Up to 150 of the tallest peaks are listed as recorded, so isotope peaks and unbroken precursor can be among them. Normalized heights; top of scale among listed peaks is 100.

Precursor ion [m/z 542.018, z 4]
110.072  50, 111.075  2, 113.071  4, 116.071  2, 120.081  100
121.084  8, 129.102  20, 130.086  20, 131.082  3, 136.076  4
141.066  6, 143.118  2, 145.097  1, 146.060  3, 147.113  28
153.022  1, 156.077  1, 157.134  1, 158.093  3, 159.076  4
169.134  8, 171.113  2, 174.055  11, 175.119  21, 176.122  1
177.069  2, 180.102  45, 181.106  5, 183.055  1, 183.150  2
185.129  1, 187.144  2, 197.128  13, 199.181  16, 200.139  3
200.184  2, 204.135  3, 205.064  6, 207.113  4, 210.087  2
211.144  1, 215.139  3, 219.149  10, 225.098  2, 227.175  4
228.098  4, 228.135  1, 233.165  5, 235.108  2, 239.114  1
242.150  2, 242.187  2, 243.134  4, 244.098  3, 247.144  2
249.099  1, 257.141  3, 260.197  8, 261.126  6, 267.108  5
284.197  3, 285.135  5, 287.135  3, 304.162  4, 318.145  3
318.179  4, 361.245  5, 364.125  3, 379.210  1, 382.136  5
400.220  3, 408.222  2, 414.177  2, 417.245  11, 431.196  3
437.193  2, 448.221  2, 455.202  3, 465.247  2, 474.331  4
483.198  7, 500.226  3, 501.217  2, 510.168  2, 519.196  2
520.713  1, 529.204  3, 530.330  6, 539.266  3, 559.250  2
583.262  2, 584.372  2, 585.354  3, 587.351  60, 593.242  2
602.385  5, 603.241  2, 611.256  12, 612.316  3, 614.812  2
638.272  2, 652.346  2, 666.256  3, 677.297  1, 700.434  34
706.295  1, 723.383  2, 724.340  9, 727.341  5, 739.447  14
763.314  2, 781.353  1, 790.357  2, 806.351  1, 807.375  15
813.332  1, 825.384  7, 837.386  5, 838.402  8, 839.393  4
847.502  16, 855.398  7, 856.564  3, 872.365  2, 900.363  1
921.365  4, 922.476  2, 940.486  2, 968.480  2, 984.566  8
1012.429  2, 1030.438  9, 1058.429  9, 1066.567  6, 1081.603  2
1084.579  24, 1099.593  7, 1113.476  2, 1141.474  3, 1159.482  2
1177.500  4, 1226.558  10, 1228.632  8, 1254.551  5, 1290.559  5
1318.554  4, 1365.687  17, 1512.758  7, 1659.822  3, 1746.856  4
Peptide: LM(+15.99)GTSFFHEDHFLGLLER
Certainty: secure
Elemental formula: C99H145N25O28S
Calculated mass: 2164.0412 Da
Backbone bonds with an ion: 16 of 17
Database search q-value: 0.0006
Explained peaks:
| m/z | ion |
|---|---|
| 110.072 | immonium H |
| 111.075 | immonium H 13C |
| 120.081 | immonium F |
| 121.084 | immonium F 13C |
| 131.082 | GT-CO internal |
| 141.066 | GT-H2O internal |
| 143.118 | LG-CO internal |
| 158.093 | y1-NH3 |
| 159.076 | GT internal |
| 171.113 | LG internal |
| 175.119 | y1 |
| 176.122 | y1 13C |
| 177.069 | M(+15.99)G-CO internal |
| 197.128 | b2-CH4SO |
| 199.181 | LL-CO internal |
| 200.184 | LL-CO internal 13C |
| 205.064 | M(+15.99)G internal |
| 207.113 | SF-CO internal |
| 215.139 | LE-CO internal |
| 227.175 | LL internal |
| 235.108 | SF internal |
| 239.114 | HE-CO internal |
| 243.134 | LE internal |
| 249.099 | HE-H2O internal |
| 257.141 | FH-CO internal |
| 261.126 | b2 |
| 267.108 | HE internal |
| 284.197 | LGL internal |
| 285.135 | FH internal |
| 287.135 | y2-NH3 |
| 304.162 | y2 |
| 318.145 | b3 |
| 318.179 | FLG internal |
| 364.125 | HED-H2O internal |
| 382.136 | HED internal |
| 400.220 | y3-NH3 |
| 414.177 | FHE internal |
| 417.245 | y3 |
| 519.196 | HEDH internal |
| 529.204 | FHED internal |
| 530.330 | y4 |
| 587.351 | y5 |
| 700.434 | y6 |
| 847.502 | y7 |
| 984.566 | y8 |
| 1099.593 | y9 |
| 1228.632 | y10 |
| 1254.551 | b11-CH4SO |
| 1290.559 | a11 |
| 1318.554 | b11 |
| 1365.687 | y11 |
| 1512.758 | y12 |
| 1659.822 | y13 |
| 1746.856 | y14 |

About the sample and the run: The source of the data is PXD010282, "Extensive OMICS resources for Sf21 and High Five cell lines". The study covers Spodoptera frugiperda and Trichoplusia ni. Experimental condition: strain: Sf21; material: cells; extract: tryptic peptides, high pH reversed-phase prefractionated; method: MaxQuant Andromeda peak list, HCD FTMS. The peptides come from proteins digested with trypsin. Multiply charged fragments may be listed at their singly charged m/z, since the data were charge-deconvoluted.